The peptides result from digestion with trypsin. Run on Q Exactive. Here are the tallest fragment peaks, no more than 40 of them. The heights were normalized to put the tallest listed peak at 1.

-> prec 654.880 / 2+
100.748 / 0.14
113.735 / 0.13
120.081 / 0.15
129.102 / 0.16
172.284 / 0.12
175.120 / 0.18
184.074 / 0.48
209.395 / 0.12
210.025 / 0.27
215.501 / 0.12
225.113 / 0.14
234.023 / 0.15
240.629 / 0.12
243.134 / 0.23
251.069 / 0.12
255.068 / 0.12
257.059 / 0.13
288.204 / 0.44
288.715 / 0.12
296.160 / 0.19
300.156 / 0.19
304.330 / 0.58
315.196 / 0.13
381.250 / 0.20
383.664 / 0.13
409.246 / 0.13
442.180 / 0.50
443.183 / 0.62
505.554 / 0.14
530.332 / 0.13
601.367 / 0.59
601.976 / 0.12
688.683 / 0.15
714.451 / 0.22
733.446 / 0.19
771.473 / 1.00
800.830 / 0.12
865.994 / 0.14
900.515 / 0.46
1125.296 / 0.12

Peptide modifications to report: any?
Yes. Mods: cyclisation to pyroglutamate on the N-terminus.

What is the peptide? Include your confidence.
1. (pyro)-QAILEGLAIELR | 99%

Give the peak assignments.
175.120 y1, 288.204 y2, 296.160 b3, 300.156 LEG internal, 381.250 a4, 409.246 b4, 530.332 y4, 601.367 y5, 714.451 y6, 771.473 y7, 900.515 y8

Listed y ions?
y1, y2, y4, y5, y6, y7 and y8.